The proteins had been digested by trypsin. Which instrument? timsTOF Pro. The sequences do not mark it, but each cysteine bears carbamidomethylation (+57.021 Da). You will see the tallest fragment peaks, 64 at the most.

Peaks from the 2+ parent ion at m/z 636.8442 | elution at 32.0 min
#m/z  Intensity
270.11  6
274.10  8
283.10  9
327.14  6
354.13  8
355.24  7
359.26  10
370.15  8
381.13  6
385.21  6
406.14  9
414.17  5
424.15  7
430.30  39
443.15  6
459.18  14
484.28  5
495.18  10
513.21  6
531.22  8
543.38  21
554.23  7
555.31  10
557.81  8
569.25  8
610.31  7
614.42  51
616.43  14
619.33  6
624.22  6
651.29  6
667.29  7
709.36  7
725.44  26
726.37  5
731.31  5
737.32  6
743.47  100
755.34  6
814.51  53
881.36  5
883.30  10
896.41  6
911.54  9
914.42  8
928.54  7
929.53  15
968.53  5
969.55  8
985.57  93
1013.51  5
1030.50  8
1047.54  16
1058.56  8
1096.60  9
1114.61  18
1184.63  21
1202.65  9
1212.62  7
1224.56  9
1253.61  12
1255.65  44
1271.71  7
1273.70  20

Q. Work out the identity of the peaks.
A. {"y_3+": 359.26, "y_4+": 430.30, "y_5+": 543.38, "y_6+": 614.42, "y_7+": 743.47, "y_8+": 814.51, "y_9+": 928.54, "y_10+": 985.57, "y_11+": 1114.61, "y_11++": 557.81, "b_5+": 459.18, "b_10+": 914.42, "y_10-NH3+": 968.53, "y_10-H2O++": 484.28, "y_11-H2O+": 1096.60, "y_12-NH3+": 1184.63, "b_3-H2O+": 270.11, "b_4-H2O+": 327.14, "b_10-H2O+": 896.41, "int(SEG)": 274.10}

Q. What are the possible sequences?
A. ASEGNAEALAVLK
Confidence: confident
Other possibilities: none